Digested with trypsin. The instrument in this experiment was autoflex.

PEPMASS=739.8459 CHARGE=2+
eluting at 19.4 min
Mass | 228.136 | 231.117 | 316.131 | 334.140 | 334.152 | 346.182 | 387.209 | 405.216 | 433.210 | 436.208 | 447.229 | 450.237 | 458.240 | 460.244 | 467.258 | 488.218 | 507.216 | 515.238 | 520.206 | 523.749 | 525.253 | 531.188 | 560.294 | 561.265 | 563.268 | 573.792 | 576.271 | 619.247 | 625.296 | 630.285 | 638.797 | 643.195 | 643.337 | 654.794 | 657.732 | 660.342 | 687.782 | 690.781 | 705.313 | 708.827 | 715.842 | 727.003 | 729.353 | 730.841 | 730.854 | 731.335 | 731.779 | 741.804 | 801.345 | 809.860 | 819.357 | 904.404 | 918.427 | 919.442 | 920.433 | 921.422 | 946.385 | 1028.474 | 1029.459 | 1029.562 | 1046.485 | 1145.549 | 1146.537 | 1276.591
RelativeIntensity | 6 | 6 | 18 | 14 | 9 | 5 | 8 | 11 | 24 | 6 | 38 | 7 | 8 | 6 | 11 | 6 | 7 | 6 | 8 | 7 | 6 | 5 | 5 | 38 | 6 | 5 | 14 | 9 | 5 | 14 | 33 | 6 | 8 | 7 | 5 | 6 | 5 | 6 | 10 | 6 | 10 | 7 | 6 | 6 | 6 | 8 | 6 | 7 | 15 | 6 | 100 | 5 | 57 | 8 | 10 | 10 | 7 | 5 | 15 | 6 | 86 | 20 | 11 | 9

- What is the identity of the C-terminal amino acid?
  R (arginine).

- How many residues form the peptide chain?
  13 residues.

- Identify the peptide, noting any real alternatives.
  TTMVQVNEETGNR (confidence 99%)

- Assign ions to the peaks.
  VQ internal = 228.136; MV internal = 231.117; b3-H2O = 316.131; b3 = 334.140; y3 = 346.182; a4 = 405.216; b4 = 433.210; y4 = 447.229; MVQV internal = 458.240; y9^2 = 523.749; b5 = 561.265; y5 = 576.271; y11-NH3^2 = 630.285; y11^2 = 638.797; b6 = 660.342; y6 = 705.313; p-H2O^2 = 730.841; p-NH3^2 = 731.335; y7-H2O = 801.345; y7 = 819.357; y8 = 918.427; y9-H2O = 1028.474; y9-NH3 = 1029.459; y9 = 1046.485; y10 = 1145.549; y11 = 1276.591

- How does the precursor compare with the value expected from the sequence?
  Taking 739.8488 as the calculated m/z, the error equals -4.0 ppm.

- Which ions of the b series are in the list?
  b3, b4, b5 and b6.

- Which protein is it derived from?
  E3 ubiquitin-protein ligase HUWE1 (HUWE1, Q7Z6Z7), residues 1663 to 1675.

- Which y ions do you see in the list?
  y3, y4, y5, y6, y7, y8, y9, y10 and y11.